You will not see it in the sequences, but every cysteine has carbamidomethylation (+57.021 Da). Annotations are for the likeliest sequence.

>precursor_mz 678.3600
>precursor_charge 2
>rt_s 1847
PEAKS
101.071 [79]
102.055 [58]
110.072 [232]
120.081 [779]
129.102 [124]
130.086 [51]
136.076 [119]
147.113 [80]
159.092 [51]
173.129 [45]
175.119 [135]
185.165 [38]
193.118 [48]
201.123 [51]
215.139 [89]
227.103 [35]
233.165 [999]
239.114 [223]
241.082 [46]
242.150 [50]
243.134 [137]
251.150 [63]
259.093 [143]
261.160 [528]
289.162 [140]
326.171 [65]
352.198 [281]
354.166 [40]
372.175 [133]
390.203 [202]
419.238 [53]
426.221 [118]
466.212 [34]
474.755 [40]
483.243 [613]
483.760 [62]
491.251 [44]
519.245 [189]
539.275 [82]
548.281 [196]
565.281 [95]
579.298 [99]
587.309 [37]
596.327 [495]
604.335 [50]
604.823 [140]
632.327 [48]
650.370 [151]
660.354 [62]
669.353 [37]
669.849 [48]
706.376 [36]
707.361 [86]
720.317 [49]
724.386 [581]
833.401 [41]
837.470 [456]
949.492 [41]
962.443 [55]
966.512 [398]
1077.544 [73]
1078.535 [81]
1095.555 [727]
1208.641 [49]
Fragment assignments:
- 175.119: y1
- 289.162: y2
- 426.221: y3
- 483.243: y4
- 596.327: y5
- 724.386: y6
- 837.470: y7
- 419.238: y7++
- 966.512: y8
- 483.760: y8++
- 1095.555: y9
- 548.281: y9++
- 1208.641: y10
- 604.823: y10++
- 261.160: b2
- 390.203: b3
- 519.245: b4
- 632.327: b5
- 466.212: y4-NH3
- 579.298: y5-NH3
- 707.361: y6-NH3
- 949.492: y8-NH3
- 474.755: y8-H2O++
- 1077.544: y9-H2O
- 1078.535: y9-NH3
- 539.275: y9-H2O++
- 233.165: a2
- 491.251: a4
- 604.335: a5
- 669.353: precursor-H2O++
- 669.849: precursor-NH3++
- 215.139: int LE-CO
- 241.082: int EE-H2O
- 242.150: int LQ
- 243.134: int LE
- 259.093: int EE
- 354.166: int LEE-H2O
- 372.175: int LEE
- 101.071: Imm-Q
- 102.055: Imm-E
- 110.072: Imm-H
- 120.081: Imm-F
Hits: {"FLEELQLGHNR": "99%"}
Modifications: none
Elemental formula: C60H94N18O18
Matched intensity: 83%
Source protein: Insulin-like growth factor-binding protein complex acid labile subunit (IGFALS, P35858)
Neutral mass: 1354.705 Da
Residues whose order the peaks leave open: none

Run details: The biological material was derived from Homo sapiens. Sample details: material: blood plasma. Precursor fragmentation: HCD.